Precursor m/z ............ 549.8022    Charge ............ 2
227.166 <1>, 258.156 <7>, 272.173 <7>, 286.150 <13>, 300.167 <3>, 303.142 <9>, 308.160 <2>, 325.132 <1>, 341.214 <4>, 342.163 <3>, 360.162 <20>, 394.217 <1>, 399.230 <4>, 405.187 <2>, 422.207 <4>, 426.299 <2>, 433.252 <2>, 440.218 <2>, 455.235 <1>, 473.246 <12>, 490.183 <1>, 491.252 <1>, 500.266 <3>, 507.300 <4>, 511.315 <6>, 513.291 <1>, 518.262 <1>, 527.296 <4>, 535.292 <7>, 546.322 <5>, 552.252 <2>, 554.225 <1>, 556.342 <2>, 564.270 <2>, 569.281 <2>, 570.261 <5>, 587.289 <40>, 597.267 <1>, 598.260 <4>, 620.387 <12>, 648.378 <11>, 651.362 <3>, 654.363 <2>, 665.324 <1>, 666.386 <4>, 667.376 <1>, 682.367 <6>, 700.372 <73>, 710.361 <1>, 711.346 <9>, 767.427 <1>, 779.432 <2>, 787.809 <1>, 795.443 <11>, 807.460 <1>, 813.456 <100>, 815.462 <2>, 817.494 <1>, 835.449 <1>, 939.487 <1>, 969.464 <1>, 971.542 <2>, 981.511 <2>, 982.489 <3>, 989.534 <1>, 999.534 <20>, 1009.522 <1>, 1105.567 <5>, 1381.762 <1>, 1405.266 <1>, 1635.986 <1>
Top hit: VWIINIGHF - 60% or VWLINIGHF - 35%
Leucine and isoleucine cannot be told apart here.
Peak identities, assuming the first:
258.156 → a(2)
272.173 → int(WI-CO)
286.150 → b(2)
300.167 → int(WI)
303.142 → y(2)
341.214 → int(IIN)
360.162 → y(3)
399.230 → b(3)
422.207 → int(NIGH)
455.235 → y(4)-H2O
473.246 → y(4)
500.266 → y(8)(2+)
527.296 → int(WIIN)
570.261 → y(5)-NH3
587.289 → y(5)
700.372 → y(6)
779.432 → b(7)-NH3
813.456 → y(7)
982.489 → y(8)-NH3
999.534 → y(8)

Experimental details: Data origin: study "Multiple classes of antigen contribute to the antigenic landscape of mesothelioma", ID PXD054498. The specimen is from Homo sapiens. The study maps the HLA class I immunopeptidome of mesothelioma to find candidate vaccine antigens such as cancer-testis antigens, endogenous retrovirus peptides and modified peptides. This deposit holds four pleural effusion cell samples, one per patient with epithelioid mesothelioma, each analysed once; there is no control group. Recorded for this sample: material: pleural effusion cells; clinical group: epithelioid malignant pleural mesothelioma; extract: HLA class I peptides (W6/32 immunoprecipitation). Keep in mind that nobody digested this sample with a protease before measuring it. For these measurements the instrument was Bruker Daltonics timsTOF series.